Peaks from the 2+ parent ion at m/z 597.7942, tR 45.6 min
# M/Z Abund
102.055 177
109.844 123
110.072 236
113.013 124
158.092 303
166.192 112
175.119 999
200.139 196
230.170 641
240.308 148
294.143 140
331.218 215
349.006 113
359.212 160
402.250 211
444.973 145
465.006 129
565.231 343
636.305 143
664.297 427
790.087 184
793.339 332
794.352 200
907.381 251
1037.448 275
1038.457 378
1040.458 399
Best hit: [TMT6plex]-EC[Methylthio]GVENIR
Probability: 98%
Modified residues: a TMT 6/10/11-plex tag on the N-terminus and methylthio (MMTS) blocking on C2
Mass error: +0.2 ppm
Matched intensity: 59%
Backbone bonds with an ion: 6 of 7
From protein: Ferrochelatase (FECH, G1SIV3)
Protein positions: 366-373
Protein's organism: Oryctolagus cuniculus
Residues the ladder does not order: C2-G3
Labelled peaks:
- 102.055: E immonium
- 158.092: y(1)-NH3
- 175.119: y(1)
- 230.170: whole tag
- 331.218: a(1)
- 359.212: b(1)
- 402.250: y(3)
- 565.231: b(3)
- 636.305: a(4)
- 664.297: b(4)
- 793.339: b(5)
- 907.381: b(6)

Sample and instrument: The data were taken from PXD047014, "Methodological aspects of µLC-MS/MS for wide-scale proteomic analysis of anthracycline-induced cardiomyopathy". Organism(s): Oryctolagus cuniculus. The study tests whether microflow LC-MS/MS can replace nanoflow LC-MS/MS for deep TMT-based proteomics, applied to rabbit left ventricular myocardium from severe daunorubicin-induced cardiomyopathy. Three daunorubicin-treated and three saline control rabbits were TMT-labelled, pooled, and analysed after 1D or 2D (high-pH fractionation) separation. Conditions of this sample: strain: New Zealand White; material: left ventricular myocardium; tmt channels: daunorubicin-treated and saline control, 3 animals each. The protease used was trypsin. MS/MS on Q Exactive, fragmentation by HCD.